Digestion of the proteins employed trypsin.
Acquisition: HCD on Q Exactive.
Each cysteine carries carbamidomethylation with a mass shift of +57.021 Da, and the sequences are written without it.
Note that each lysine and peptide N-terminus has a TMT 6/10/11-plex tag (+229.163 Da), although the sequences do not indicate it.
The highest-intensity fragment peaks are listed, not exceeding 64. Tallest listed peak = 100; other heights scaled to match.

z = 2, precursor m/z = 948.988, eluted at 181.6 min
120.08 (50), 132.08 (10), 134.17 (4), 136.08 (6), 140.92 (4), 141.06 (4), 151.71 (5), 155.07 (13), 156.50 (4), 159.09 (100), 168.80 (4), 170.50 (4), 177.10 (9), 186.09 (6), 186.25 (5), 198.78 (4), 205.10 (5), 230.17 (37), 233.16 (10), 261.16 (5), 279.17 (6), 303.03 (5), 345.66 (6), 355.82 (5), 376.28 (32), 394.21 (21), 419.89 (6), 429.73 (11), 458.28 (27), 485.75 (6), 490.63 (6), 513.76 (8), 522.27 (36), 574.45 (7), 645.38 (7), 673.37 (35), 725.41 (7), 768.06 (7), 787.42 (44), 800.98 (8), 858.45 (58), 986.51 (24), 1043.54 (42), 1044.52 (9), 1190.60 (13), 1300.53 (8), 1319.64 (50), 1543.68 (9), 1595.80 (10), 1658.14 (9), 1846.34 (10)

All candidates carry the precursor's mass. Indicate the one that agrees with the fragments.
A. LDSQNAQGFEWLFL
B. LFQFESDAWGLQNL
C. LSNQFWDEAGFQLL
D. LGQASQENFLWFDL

It's A: LDSQNAQGFEWLFL. Matched b and y ions: 9 for A, 0 for B, 0 for C and 0 for D.

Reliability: firm
Fragment ions: 159.09 [imm. W], 858.45 [b6], 1319.64 [b10], 120.08 [imm. F], 787.42 [b5], 1043.54 [b8], 230.17 [whole tag], 673.37 [b4], 458.28 [b2], 986.51 [b7], 1190.60 [b9], 177.10 [internal GF-CO], 645.38 [a4], 186.09 [internal NA], 279.17 [y2], 205.10 [internal GF], 261.16 [y2-H2O]